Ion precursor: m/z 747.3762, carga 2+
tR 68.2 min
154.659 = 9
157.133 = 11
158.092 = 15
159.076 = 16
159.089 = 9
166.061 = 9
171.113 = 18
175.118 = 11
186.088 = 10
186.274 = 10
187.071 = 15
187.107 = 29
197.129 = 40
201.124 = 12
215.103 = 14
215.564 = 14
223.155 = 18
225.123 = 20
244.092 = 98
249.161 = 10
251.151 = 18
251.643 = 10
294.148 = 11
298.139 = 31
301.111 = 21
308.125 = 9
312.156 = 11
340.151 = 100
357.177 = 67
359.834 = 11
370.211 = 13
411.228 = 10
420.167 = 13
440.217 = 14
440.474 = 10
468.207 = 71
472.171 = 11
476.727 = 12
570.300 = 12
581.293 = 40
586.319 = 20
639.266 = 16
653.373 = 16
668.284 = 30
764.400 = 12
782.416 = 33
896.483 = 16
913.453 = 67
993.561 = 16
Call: [Gln->pyro-Glu]-QIDQLMENGHVVK
Confidence: 99%
Next best: none found
Mods: cyclisation to pyroglutamate on the N-terminus
Elemental formula: C64H104N18O21S
Calculated mass: 1492.7344 Da
Precursor error: +2.3 ppm
Explained intensity: 44%
Bonds covered: 6 of 12
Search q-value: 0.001
Protein: Flagellar protein FliL (BG04_1100, A0A0B6ANA1)
Location: 122-134
Protein's organism: Priestia megaterium
Measured neutral mass: 1492.738 Da
Order not fixed by the main ion series: Q1-I2, N8-K13
Identified fragments: 197.13 a2; 225.12 b2; 312.16 a3; 340.15 b3; 357.18 internal IDQ; 440.22 a4; 468.21 b4; 581.29 b5; 653.37 y6; 764.40 y7-H2O; 782.42 y7; 913.45 y8

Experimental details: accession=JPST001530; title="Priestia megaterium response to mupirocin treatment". The sample derives from Priestia megaterium NBRC 15308 = ATCC 14581. The enzyme used for digestion was trypsin. MS instrument: Q Exactive.